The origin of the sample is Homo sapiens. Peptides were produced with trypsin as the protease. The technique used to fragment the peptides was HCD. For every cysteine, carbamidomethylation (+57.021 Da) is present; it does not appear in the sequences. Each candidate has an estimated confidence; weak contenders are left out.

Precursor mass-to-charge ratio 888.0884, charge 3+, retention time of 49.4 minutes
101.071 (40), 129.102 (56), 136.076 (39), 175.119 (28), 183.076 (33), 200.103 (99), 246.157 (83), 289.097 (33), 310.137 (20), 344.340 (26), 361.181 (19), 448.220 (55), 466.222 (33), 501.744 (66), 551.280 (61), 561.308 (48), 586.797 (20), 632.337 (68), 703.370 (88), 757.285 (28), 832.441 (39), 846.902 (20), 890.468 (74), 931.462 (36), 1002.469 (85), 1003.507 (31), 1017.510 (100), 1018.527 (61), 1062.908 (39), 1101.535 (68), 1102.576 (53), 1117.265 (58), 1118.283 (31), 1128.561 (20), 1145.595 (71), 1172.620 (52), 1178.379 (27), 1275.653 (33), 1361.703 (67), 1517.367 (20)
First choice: CQNSKLEAAVAQSEQQGEAALSDAR with an M+1 precursor
Posterior probability: 0.85
Modifications: only the fixed ones
Theoretical neutral mass: 2660.2460 Da
Precursor neutral mass: 2661.243 Da (M+1 peak)
Ion assignments:
101.071 40 immonium Q
129.102 56 unknown
136.076 39 unknown
175.119 28 y(1)
183.076 33 unknown
200.103 99 int AQ
246.157 83 y(2)
289.097 33 b(2)
310.137 20 unknown
344.340 26 unknown
361.181 19 y(3)
448.220 55 y(4)
466.222 33 b(8)++
501.744 66 b(9)++
551.280 61 b(10)++
561.308 48 y(5)
586.797 20 b(11)++
632.337 68 y(6)
703.370 88 y(7)
757.285 28 unknown
832.441 39 unknown
846.902 20 unknown
890.468 74 unknown
931.462 36 unknown
1002.469 85 b(9)
1003.507 31 unknown
1017.510 100 y(10)
1018.527 61 unknown
1062.908 39 unknown
1101.535 68 b(10)
1102.576 53 unknown
1117.265 58 unknown
1118.283 31 unknown
1128.561 20 unknown
1145.595 71 unknown
1172.620 52 unknown
1178.379 27 unknown
1275.653 33 unknown
1361.703 67 unknown
1517.367 20 unknown